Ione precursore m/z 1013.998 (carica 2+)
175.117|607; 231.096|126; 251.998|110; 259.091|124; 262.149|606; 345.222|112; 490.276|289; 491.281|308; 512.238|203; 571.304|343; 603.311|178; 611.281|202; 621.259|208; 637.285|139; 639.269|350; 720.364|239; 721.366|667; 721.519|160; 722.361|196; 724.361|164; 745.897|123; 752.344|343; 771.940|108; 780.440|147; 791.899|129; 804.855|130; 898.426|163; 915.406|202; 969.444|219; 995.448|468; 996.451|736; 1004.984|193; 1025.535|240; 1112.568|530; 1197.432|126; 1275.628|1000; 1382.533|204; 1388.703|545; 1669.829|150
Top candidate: EEVSGHLYSGSTGHQIGLR
Probability correct: 99%
Lower-ranked matches: nothing close
Modifications: none
Molecular formula: C86H135N27O30
Share of listed intensity explained: 45%
Organism: Homo sapiens
Measured neutral mass: 2025.981 Da
Residues the ladder does not order: G5-H6, G10-T12, G13-I16, G17-L18
Matched peaks: 1275.63 [y12], 175.12 [y1], 1388.70 [y13], 1112.57 [y11], 639.27 [b6], 752.34 [b7], 1025.54 [y10], 621.26 [b6-H2O], 915.41 [b8], 1004.98 [precursor-H2O²⁺], 1669.83 [y16], 780.44 [y7], 791.90 [y15²⁺], 231.10 [a2], 259.09 [b2], 345.22 [y3]

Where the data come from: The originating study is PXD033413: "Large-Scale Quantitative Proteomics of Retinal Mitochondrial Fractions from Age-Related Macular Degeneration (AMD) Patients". Biological source: Homo sapiens. Conditions of this sample: material: retinal pigment epithelium, organelle-enriched fraction; clinical group: early AMD (Minnesota Grading System stage 2). Enzyme used for proteolysis: trypsin. Analysis was carried out on Orbitrap Fusion Lumos.